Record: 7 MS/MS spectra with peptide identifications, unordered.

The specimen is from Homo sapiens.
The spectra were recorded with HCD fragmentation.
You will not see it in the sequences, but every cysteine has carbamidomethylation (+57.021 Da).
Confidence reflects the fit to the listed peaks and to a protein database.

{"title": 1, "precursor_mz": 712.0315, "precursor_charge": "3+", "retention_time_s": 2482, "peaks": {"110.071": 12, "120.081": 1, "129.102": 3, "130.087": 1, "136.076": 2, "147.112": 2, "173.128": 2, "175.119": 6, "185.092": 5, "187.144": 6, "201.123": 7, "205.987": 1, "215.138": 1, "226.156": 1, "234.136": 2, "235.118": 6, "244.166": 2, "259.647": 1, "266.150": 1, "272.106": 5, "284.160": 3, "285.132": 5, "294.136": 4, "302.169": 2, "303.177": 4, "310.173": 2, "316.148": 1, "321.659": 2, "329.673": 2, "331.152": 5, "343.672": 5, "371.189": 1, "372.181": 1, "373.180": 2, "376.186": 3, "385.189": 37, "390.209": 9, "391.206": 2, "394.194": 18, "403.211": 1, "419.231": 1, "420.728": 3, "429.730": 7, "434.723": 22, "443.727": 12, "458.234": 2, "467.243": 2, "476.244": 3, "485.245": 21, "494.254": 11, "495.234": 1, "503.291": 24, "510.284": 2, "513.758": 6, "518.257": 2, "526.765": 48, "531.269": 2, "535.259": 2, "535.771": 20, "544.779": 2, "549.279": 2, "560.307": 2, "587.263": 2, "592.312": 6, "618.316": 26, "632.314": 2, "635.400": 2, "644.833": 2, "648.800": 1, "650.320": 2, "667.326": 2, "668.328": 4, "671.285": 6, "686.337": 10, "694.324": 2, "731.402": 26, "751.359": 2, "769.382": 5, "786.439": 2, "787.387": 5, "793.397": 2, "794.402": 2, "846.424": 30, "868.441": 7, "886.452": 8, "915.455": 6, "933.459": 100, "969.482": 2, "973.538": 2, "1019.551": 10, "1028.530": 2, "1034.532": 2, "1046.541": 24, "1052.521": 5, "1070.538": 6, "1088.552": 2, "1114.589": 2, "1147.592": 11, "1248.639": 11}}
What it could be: {"HPNHTVTVTTISDLDLSGAR": 0.99}
Formula: C90H148N28O32; Source protein: Nucleolar protein 12 (NOL12, Q9UGY1)
Identified fragments: 175.119 -> y1, 303.177 -> y3, 390.209 -> y4, 503.291 -> y5, 618.316 -> y6, 731.402 -> y7, 846.424 -> y8, 933.459 -> y9, 467.243 -> y9²⁺, 1046.541 -> y10, 1147.592 -> y11, 1248.639 -> y12, 235.118 -> b2, 587.263 -> b5, 294.136 -> b5²⁺, 686.337 -> b6, 343.672 -> b6²⁺, 787.387 -> b7, 394.194 -> b7²⁺, 886.452 -> b8, 443.727 -> b8²⁺, 494.254 -> b9²⁺, 1088.552 -> b10, 544.779 -> b10²⁺, 644.833 -> b12²⁺, 373.180 -> y4-NH3, 915.455 -> y9-H2O, 458.234 -> y9-H2O²⁺, 1028.530 -> y10-H2O, 331.152 -> b3-H2O, 285.132 -> b5-H2O²⁺, 668.328 -> b6-H2O, 769.382 -> b7-H2O, 385.189 -> b7-H2O²⁺, 868.441 -> b8-H2O, 434.723 -> b8-H2O²⁺, 969.482 -> b9-H2O, 485.245 -> b9-H2O²⁺, 1070.538 -> b10-H2O, 535.771 -> b10-H2O²⁺, 592.312 -> b11-H2O²⁺, 173.128 -> int TV-CO, 187.144 -> int TI-CO, 201.123 -> int TV, 215.138 -> int TI, 284.160 -> int TVT-H2O, 302.169 -> int TVT, 316.148 -> int ISD, 549.279 -> int PNHTV, 650.320 -> int PNHTVT, 110.071 -> Imm-H

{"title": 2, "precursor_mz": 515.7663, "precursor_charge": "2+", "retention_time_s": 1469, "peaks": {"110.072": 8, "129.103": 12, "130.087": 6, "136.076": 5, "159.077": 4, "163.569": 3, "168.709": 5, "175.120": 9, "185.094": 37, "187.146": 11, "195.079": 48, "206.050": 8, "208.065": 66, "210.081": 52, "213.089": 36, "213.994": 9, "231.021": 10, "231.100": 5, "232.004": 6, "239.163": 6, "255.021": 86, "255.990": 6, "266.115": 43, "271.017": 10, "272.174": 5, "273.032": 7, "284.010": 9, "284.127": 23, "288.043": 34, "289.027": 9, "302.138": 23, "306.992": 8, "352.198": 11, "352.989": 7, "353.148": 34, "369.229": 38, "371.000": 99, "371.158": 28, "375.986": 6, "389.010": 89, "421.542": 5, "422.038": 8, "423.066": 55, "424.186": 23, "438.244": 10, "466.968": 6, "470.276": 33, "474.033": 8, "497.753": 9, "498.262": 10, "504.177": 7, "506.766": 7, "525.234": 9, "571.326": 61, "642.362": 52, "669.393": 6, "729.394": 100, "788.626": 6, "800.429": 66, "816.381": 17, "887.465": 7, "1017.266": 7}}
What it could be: {"[+42.0106]-TSASATTPPR": 0.99}
Formula: C42H71N13O17; Source protein: Ly6/PLAUR domain-containing protein 5 (LYPD5, Q6UWN5)
Identified fragments: 175.120 -> y1, 272.174 -> y2, 369.229 -> y3, 470.276 -> y4, 571.326 -> y5, 642.362 -> y6, 729.394 -> y7, 800.429 -> y8, 887.465 -> y9, 231.100 -> b2, 302.138 -> b3, 352.198 -> y3-NH3, 213.089 -> b2-H2O, 284.127 -> b3-H2O, 371.158 -> b4-H2O, 506.766 -> precursor-H2O²⁺

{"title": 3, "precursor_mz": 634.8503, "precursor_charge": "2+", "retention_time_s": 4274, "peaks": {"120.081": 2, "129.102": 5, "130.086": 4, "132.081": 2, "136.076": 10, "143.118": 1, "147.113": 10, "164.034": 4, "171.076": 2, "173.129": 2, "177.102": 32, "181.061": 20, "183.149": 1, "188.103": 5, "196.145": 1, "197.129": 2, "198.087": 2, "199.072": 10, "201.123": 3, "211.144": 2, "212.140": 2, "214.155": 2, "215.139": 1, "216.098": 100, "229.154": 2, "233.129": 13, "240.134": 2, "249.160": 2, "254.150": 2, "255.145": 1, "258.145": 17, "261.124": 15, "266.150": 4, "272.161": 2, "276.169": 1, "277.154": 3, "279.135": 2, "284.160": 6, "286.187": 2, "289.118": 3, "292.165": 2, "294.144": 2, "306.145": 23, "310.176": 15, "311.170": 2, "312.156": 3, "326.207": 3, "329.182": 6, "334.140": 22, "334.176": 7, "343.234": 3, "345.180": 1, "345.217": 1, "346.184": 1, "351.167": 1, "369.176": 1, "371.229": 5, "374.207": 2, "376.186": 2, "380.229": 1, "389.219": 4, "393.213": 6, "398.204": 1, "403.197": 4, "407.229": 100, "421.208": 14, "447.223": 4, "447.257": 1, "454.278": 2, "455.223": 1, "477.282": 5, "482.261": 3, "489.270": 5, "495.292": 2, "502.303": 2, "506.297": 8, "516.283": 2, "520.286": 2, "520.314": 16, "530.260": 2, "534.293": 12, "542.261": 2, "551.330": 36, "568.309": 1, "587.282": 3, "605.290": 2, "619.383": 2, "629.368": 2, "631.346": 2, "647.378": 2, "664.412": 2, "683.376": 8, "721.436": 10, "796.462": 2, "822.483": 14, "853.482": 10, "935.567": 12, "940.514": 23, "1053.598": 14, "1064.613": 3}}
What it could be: {"SQISGLYLPYK": 0.99}
Formula: C60H93N13O17; Source protein: 5'-nucleotidase (NT5E, P21589)
Identified fragments: 147.113 -> y1, 310.176 -> y2, 407.229 -> y3, 520.314 -> y4, 683.376 -> y5, 796.462 -> y6, 853.482 -> y7, 940.514 -> y8, 1053.598 -> y9, 216.098 -> b2, 329.182 -> b3, 129.102 -> y1-H2O, 130.086 -> y1-NH3, 292.165 -> y2-H2O, 389.219 -> y3-H2O, 502.303 -> y4-H2O, 198.087 -> b2-H2O, 199.072 -> b2-NH3, 311.170 -> b3-H2O, 312.156 -> b3-NH3, 398.204 -> b4-H2O, 455.223 -> b5-H2O, 568.309 -> b6-H2O, 188.103 -> a2, 173.129 -> int IS-CO, 183.149 -> int LP-CO, 201.123 -> int IS, 211.144 -> int LP, 233.129 -> int PY-CO, 240.134 -> int ISG-H2O, 249.160 -> int LY-CO, 258.145 -> int ISG, 261.124 -> int PY, 277.154 -> int LY, 334.176 -> int GLY, 371.229 -> int ISGL, 374.207 -> int YLP, 421.208 -> int SGLY, 447.257 -> int GLYL, 136.076 -> Imm-Y

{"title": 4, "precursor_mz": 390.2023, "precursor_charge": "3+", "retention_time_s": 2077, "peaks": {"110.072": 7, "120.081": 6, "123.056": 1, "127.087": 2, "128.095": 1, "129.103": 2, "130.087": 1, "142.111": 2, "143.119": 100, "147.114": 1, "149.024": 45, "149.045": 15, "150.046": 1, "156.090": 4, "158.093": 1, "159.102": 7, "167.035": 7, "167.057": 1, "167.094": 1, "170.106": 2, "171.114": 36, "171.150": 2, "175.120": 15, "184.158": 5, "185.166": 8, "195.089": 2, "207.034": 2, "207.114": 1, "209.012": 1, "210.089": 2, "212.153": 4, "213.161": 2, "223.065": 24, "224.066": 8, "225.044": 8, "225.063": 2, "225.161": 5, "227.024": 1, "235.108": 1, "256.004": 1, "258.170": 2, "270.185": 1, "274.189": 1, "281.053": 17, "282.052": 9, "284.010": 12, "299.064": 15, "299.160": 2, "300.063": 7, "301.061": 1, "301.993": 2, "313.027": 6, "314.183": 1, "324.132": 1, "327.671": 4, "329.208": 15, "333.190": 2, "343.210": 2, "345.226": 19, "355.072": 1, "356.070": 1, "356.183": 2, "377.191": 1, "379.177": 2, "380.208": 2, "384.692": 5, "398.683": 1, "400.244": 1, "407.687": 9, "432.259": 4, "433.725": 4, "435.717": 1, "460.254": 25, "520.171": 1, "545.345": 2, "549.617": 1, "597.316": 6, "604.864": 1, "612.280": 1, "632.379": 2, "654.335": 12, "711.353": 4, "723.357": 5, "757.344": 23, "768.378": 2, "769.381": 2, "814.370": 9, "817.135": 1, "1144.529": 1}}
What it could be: {"[+43.0058]-VVLCGHDAVR": 0.99}
Formula: C48H81N17O15S
Identified fragments: 175.120 -> y1, 274.189 -> y2, 345.226 -> y3, 460.254 -> y4, 597.316 -> y5, 299.160 -> y5²⁺, 654.335 -> y6, 327.671 -> y6²⁺, 814.370 -> y7, 407.687 -> y7²⁺, 158.093 -> y1-NH3, 398.683 -> y7-H2O²⁺, 110.072 -> Imm-H

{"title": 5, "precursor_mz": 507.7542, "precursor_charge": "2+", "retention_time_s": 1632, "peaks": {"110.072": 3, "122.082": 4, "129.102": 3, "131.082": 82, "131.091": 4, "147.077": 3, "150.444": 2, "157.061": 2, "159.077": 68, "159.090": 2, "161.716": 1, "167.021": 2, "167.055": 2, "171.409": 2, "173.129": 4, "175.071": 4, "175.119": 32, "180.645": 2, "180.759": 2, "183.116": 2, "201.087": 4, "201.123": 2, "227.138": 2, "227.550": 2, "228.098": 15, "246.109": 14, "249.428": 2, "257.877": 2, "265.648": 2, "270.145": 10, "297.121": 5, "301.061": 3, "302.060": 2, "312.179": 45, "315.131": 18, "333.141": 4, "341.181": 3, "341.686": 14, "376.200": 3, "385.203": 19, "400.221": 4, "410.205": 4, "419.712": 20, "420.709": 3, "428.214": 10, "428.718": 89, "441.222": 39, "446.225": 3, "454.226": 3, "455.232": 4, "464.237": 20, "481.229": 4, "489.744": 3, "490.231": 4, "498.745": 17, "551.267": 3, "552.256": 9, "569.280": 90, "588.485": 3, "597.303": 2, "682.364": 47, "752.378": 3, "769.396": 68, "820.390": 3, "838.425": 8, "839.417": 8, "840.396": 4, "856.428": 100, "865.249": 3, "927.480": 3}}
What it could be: {"SASSLQEHR": 0.99}
Formula: C40H67N15O16; Source protein: PR domain zinc finger protein 5 (PRDM5, Q9NQX1)
Identified fragments: 175.119 -> y1, 312.179 -> y2, 441.222 -> y3, 569.280 -> y4, 682.364 -> y5, 341.686 -> y5²⁺, 769.396 -> y6, 385.203 -> y6²⁺, 856.428 -> y7, 428.718 -> y7²⁺, 464.237 -> y8²⁺, 159.077 -> b2, 246.109 -> b3, 333.141 -> b4, 446.225 -> b5, 551.267 -> y4-H2O, 552.256 -> y4-NH3, 376.200 -> y6-H2O²⁺, 838.425 -> y7-H2O, 419.712 -> y7-H2O²⁺, 455.232 -> y8-H2O²⁺, 228.098 -> b3-H2O, 315.131 -> b4-H2O, 428.214 -> b5-H2O, 131.082 -> a2, 498.745 -> precursor-H2O²⁺, 147.077 -> int SS-CO, 157.061 -> int SS-H2O, 173.129 -> int SL-CO, 175.071 -> int SS, 201.123 -> int SL, 110.072 -> Imm-H

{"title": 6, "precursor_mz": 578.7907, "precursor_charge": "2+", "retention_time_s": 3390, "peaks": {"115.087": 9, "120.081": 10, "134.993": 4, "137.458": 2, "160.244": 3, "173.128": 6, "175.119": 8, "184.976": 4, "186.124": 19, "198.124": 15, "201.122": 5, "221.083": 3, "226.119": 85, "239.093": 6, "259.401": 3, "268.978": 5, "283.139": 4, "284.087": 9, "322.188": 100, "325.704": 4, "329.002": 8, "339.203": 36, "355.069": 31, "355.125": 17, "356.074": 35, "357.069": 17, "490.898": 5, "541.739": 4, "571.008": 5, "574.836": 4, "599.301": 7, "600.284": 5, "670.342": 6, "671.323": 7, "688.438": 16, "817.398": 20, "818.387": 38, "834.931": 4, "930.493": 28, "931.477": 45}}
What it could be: {"PQLFAYN[+0.9840]FR": 0.99}
Formula: C56H77N13O14; Source protein: Dimethyladenosine transferase 1, mitochondrial (TFB1M, Q8WVM0)
Identified fragments: 175.119 -> y1, 322.188 -> y2, 600.284 -> y4, 671.323 -> y5, 818.387 -> y6, 931.477 -> y7, 226.119 -> b2, 339.203 -> b3, 817.398 -> b7-H2O, 198.124 -> a2, 120.081 -> Imm-F

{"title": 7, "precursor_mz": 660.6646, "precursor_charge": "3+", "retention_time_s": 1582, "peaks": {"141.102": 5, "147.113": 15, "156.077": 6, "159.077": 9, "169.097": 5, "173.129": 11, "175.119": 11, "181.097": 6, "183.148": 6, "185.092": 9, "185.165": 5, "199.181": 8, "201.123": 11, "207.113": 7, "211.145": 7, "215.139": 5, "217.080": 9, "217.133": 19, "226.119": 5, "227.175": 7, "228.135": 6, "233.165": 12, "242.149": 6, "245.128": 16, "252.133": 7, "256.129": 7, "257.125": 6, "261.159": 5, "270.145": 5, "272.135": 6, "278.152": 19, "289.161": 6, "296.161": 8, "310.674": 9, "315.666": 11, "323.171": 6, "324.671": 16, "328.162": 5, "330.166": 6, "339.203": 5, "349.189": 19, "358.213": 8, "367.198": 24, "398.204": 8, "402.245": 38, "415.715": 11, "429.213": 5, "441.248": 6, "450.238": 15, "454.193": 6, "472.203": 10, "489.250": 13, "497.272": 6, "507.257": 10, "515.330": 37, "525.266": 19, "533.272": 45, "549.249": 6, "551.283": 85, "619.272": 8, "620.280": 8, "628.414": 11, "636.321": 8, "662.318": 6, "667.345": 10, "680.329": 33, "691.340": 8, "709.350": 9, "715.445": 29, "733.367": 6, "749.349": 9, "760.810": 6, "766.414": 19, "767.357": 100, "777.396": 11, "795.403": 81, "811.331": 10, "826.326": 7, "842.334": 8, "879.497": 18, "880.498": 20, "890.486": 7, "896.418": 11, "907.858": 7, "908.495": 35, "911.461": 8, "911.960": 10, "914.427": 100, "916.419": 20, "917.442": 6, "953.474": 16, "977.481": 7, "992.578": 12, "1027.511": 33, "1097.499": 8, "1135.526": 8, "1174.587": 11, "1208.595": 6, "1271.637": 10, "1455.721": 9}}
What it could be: {"SAPPTAPSPFLFSETTAMK": 0.99}
Formula: C90H138N20O28S; Source protein: Tumor necrosis factor alpha-induced protein 3 (TNFAIP3, P21580)
Identified fragments: 147.113 -> y1, 278.152 -> y2, 349.189 -> y3, 450.238 -> y4, 551.283 -> y5, 680.329 -> y6, 767.357 -> y7, 914.427 -> y8, 1027.511 -> y9, 1174.587 -> y10, 1271.637 -> y11, 636.321 -> y11²⁺, 1455.721 -> y13, 911.461 -> y17²⁺, 159.077 -> b2, 256.129 -> b3, 525.266 -> b6, 709.350 -> b8, 953.474 -> b10, 533.272 -> y5-H2O, 662.318 -> y6-H2O, 749.349 -> y7-H2O, 896.418 -> y8-H2O, 507.257 -> b6-H2O, 691.340 -> b8-H2O, 228.135 -> a3, 497.272 -> a6, 141.102 -> int AP-CO, 169.097 -> int AP, 185.092 -> int PS, 217.080 -> int SE, 217.133 -> int PF-CO, 233.165 -> int FL-CO, 245.128 -> int PF, 252.133 -> int PTA-H2O, 261.159 -> int FL, 270.145 -> int PTA, 296.161 -> int PPT, 358.213 -> int PFL, 367.198 -> int APPT, 429.213 -> int PSPF, 911.960 -> y17²⁺ M+1